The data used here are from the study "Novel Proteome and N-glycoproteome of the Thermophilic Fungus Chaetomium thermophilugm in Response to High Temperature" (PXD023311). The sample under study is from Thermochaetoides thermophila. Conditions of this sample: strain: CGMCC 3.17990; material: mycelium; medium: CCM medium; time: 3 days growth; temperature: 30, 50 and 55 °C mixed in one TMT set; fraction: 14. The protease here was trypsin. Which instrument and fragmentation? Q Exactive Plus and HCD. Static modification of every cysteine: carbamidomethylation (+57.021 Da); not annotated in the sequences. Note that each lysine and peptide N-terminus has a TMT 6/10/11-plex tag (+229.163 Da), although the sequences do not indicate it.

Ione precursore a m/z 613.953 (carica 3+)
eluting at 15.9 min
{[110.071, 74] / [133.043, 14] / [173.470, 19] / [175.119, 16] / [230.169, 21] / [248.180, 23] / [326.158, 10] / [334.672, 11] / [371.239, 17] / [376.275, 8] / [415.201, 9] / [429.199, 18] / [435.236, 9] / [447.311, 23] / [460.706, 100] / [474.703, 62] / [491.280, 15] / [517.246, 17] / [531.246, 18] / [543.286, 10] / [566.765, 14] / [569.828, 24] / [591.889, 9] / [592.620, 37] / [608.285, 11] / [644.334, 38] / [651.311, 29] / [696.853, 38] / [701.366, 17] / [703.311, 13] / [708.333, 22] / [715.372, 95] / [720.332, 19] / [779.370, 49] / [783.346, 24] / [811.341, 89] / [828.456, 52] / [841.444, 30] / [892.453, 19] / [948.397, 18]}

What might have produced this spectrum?
FNCCHLATGDM(ox)LR
Confidence: 99%

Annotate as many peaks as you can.
175.119: y1 +R | 435.236: y3 +M(ox)L | 708.333: y6 +TGD | 779.370: y7 +A | 892.453: y8 +L | 491.280: b2 +FN | 651.311: b3 +C | 811.341: b4 +C | 948.397: b5 +H | 474.703: b5(2+) | 531.246: b6(2+) +L | 566.765: b7(2+) +A | 703.311: b10(2+) +TGD | 371.239: y3-64 | 543.286: y5-64 | 644.334: y6-64 | 715.372: y7-64 | 828.456: y8-64 | 783.346: a4 | 592.620: p-64(3+) | 110.071: H immonium | 133.043: C(cam) immonium | 230.169: tag ion

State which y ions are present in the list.
y1, y3, y6, y7 and y8.